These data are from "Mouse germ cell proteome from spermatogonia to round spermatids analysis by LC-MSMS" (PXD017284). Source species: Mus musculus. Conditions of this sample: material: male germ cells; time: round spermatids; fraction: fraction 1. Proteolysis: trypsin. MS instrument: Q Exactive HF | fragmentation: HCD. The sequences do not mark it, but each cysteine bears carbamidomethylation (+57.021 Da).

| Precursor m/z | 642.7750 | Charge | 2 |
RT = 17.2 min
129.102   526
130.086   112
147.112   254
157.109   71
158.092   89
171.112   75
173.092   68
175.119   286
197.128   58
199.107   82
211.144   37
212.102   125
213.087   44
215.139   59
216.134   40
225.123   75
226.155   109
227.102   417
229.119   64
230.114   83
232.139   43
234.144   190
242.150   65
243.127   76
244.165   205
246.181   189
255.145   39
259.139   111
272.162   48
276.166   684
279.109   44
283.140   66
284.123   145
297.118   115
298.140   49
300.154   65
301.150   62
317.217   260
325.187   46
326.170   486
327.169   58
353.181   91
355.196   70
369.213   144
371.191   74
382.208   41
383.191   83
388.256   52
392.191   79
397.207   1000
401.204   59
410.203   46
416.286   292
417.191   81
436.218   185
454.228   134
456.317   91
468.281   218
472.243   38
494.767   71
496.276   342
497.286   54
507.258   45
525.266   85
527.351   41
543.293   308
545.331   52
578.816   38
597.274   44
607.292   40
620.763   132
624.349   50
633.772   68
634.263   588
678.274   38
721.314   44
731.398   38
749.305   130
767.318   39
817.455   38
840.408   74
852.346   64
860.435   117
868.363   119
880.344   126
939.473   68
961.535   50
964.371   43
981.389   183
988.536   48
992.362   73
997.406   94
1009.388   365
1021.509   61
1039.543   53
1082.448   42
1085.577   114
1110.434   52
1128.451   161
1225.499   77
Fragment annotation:
175.119 y1
276.166 y2
607.292 y5
767.318 y6
868.363 y7
997.406 y8
1128.451 y9
417.191 b3
678.274 b5
749.305 b6
880.344 b7
1009.388 b8
1110.434 b9
157.109 y1-H2O
158.092 y1-NH3
259.139 y2-NH3
992.362 b8-NH3
721.314 a6
852.346 a7
981.389 a8
633.772 precursor-H2O 2+
634.263 precursor-NH3 2+
Plausible peptides:
* RMETCAMETR: 99%
PTMs: only the fixed ones; Chemical formula: C48H85N17O18S3; Calculated monoisotopic mass: 1283.5421 Da; Precursor mass error: -5.1 ppm; Bond coverage: 9 of 9; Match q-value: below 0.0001; Protein's organism: Mus musculus; Precursor neutral mass: 1283.535 Da; Order taken from the database: none
Further peaks fit a co-eluting peptide: KAPKEDIDAAVK [z=2] - y1 147.112, y2 246.181, y3 317.217, y4 388.256, y8 860.435, b10 1039.543, y10 1085.577